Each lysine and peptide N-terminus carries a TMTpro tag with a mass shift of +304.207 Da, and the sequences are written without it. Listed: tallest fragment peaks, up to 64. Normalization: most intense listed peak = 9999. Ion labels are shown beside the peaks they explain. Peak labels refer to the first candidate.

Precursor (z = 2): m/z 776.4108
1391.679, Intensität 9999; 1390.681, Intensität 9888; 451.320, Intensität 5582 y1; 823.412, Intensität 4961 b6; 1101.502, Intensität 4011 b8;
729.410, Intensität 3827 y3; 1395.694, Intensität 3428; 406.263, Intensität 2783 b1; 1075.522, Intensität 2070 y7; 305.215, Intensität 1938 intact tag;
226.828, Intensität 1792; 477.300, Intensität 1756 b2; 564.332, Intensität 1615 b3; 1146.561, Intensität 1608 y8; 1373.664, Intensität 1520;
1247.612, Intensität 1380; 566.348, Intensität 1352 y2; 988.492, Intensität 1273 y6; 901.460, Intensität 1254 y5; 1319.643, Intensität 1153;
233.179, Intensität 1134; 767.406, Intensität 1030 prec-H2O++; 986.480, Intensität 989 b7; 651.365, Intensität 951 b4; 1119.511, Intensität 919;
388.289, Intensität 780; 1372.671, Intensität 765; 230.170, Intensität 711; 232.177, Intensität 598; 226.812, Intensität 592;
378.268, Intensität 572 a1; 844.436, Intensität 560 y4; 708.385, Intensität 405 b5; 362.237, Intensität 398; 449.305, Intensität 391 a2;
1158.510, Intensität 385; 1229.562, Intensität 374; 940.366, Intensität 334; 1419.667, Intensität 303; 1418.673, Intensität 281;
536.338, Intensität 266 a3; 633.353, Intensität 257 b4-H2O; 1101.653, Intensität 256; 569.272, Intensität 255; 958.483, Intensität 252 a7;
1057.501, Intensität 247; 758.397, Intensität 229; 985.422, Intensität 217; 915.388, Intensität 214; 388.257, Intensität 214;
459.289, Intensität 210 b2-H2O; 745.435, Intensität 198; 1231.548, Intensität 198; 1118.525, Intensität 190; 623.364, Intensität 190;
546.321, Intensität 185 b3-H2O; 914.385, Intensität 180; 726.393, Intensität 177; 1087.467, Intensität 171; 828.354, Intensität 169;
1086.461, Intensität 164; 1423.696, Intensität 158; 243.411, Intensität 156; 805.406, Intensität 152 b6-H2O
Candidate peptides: {"TASSGDYN[+0.9840]K": "secure, 99%"}
PTMs: deamidation on N8
Monoisotopic mass: 1550.8073 Da
Error: -0.2 ppm
Cleavages seen: 8 of 8
Observed mass: 1550.807 Da
Order not fixed by the main ion series: none

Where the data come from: Protease for the digest: trypsin. Data were collected on Orbitrap Fusion Lumos.